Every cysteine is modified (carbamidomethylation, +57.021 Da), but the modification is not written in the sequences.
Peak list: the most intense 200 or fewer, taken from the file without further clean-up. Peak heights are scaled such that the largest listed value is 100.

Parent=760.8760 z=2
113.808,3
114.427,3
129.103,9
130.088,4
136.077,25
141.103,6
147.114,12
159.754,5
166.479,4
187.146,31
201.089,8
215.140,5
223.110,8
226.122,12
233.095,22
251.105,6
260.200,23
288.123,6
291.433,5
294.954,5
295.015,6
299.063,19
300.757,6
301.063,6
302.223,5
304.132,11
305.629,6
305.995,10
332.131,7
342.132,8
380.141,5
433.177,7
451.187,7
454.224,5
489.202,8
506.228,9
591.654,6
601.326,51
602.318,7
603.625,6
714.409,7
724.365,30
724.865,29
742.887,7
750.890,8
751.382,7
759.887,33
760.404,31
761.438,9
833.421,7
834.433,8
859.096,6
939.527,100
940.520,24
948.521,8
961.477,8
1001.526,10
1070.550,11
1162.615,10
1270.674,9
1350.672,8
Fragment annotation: {"147.11": "y1 +K", "260.20": "y2 +L", "601.33": "y5 +PQ(+0.98)D", "714.41": "y6 +L", "939.53": "y8 +PQ", "251.11": "b2 +YS", "451.19": "b4 +AE", "129.10": "y1-H2O", "130.09": "y1-NH3", "233.10": "b2-H2O", "304.13": "b3-H2O", "433.18": "b4-H2O", "223.11": "a2", "201.09": "int AE", "226.12": "int PQ", "288.12": "int SAE", "332.13": "int AEM", "342.13": "int PQ(+0.98)D", "136.08": "immonium Y"}
Possible peptides:
* YSAEMPQLPQ(+0.98)DLK (prob. 99%)
Mods: deamidation on Q10 | Molecular formula: C67H105N15O23S | Monoisotopic mass: 1519.7228 Da | Protein: DNA polymerase alpha catalytic subunit (POLA1, P09884) | Protein's organism: Homo sapiens | Precursor neutral mass: 1519.737 Da | Order not shown by the fragments: Y1-S2, A3-E4, P6-Q7, P9-D11

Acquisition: The sample comes from Homo sapiens. Cleaved with trypsin. Frag. method: HCD.